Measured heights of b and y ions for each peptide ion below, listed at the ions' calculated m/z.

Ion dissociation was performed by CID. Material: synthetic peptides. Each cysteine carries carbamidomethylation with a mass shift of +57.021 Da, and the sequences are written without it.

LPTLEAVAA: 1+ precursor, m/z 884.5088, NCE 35
260.160 : 1 "y3"
312.192 : 19 "b3"
425.276 : 18 "b4"
460.240 : 4 "y5"
554.318 : 87 "b5"
573.324 : 14 "y6"
625.356 : 284 "b6"
674.372 : 3 "y7"
724.424 : 1000 "b7"
771.425 : 11 "y8"
795.461 : 733 "b8"

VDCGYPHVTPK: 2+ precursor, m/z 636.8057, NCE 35
215.103 : 18 "b2"
244.166 : 105 "y2"
291.174 : 4 "y5++"
339.700 : 7 "y6++"
345.213 : 219 "y3"
375.133 : 65 "b3"
415.169 : 5 "b7++"
421.232 : 9 "y7++"
432.155 : 30 "b4"
444.282 : 46 "y4"
515.227 : 18 "b9++"
529.758 : 981 "y9++"
563.753 : 37 "b10++"
581.341 : 46 "y5"
587.271 : 256 "y10++"
595.218 : 321 "b5"
678.393 : 1000 "y6"
692.271 : 14 "b6"
829.330 : 65 "b7"
841.457 : 93 "y7"
898.478 : 212 "y8"
928.398 : 294 "b8"
1029.446 : 225 "b9"
1058.509 : 85 "y9"
1126.499 : 21 "b10"
1173.536 : 12 "y10"

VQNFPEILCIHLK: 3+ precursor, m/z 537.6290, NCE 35
199.132 : 6 "y3++"
228.134 : 110 "b2"
260.197 : 17 "y2"
335.689 : 10 "y5++"
342.177 : 24 "b3"
392.231 : 35 "y6++"
397.256 : 14 "y3"
448.773 : 44 "y7++"
489.246 : 47 "b4"
510.340 : 44 "y4"
513.294 : 12 "y8++"
561.821 : 267 "y9++"
586.298 : 5 "b5"
635.355 : 142 "y10++"
670.370 : 95 "y5"
676.345 : 24 "b11++"
692.376 : 1000 "y11++"
715.341 : 51 "b6"
732.887 : 11 "b12++"
756.406 : 127 "y12++"
783.455 : 60 "y6"
828.425 : 45 "b7"
896.539 : 19 "y7"
941.509 : 3 "b8"
1025.581 : 4 "y8"
1101.540 : 3 "b9"
1122.634 : 38 "y9"
1269.702 : 1 "y10"

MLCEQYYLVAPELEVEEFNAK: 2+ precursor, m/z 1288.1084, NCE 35
405.162 : 4 "b3"
479.261 : 12 "y4"
534.205 : 8 "b4"
604.296 : 2 "y10++"
608.304 : 16 "y5"
662.264 : 15 "b5"
688.341 : 2 "y12++"
737.346 : 26 "y6"
794.417 : 2 "y14++"
825.327 : 29 "b6"
836.415 : 23 "y7"
957.480 : 13 "y16++"
965.457 : 30 "y8"
988.390 : 69 "b7"
1021.509 : 4 "y17++"
1078.542 : 30 "y9"
1101.474 : 104 "b8"
1200.543 : 372 "b9"
1207.584 : 14 "y10"
1222.588 : 2 "y20++"
1271.580 : 209 "b10"
1304.637 : 653 "y11"
1368.633 : 1 "b11"
1375.674 : 1000 "y12"
1474.742 : 227 "y13"
1497.675 : 6 "b12"
1587.826 : 132 "y14"
1610.759 : 8 "b13"
1739.802 : 5 "b14"
1750.890 : 64 "y15"
1838.870 : 9 "b15"
1913.953 : 18 "y16"
1967.913 : 3 "b16"

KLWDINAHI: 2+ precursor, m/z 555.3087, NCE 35
242.186 : 82 "b2"
269.161 : 105 "y2"
272.150 : 12 "b4++"
284.166 : 5 "y5++"
340.198 : 48 "y3"
421.232 : 15 "b7++"
428.266 : 68 "b3"
434.719 : 28 "y7++"
454.241 : 127 "y4"
489.761 : 1000 "b8++"
491.261 : 57 "y8++"
543.293 : 221 "b4"
567.325 : 214 "y5"
656.377 : 49 "b5"
682.352 : 175 "y6"
770.420 : 24 "b6"
841.457 : 280 "b7"
868.431 : 542 "y7"
978.516 : 55 "b8"
981.515 : 316 "y8"

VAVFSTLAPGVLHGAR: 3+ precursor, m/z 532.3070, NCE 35
171.113 : 80 "b2"
175.119 : 1 "y1"
220.622 : 3 "y4++"
246.156 : 2 "y2"
270.181 : 111 "b3"
277.164 : 2 "y5++"
303.178 : 9 "y3"
355.209 : 6 "y7++"
403.735 : 156 "y8++"
417.250 : 70 "b4"
439.254 : 169 "y9++"
440.236 : 168 "y4"
495.796 : 125 "y10++"
504.282 : 31 "b5"
546.320 : 105 "y11++"
553.320 : 13 "y5"
589.836 : 281 "y12++"
605.329 : 51 "b6"
646.872 : 4 "b13++"
652.389 : 3 "y6"
663.370 : 953 "y13++"
675.382 : 5 "b14++"
709.410 : 3 "y7"
712.904 : 1000 "y14++"
718.413 : 43 "b7"
748.423 : 131 "y15++"
789.451 : 20 "b8"
806.463 : 46 "y8"
877.500 : 9 "y9"
886.503 : 1 "b9"
943.525 : 1 "b10"
990.584 : 1 "y10"
1042.593 : 1 "b11"
1091.632 : 1 "y11"
1178.664 : 1 "y12"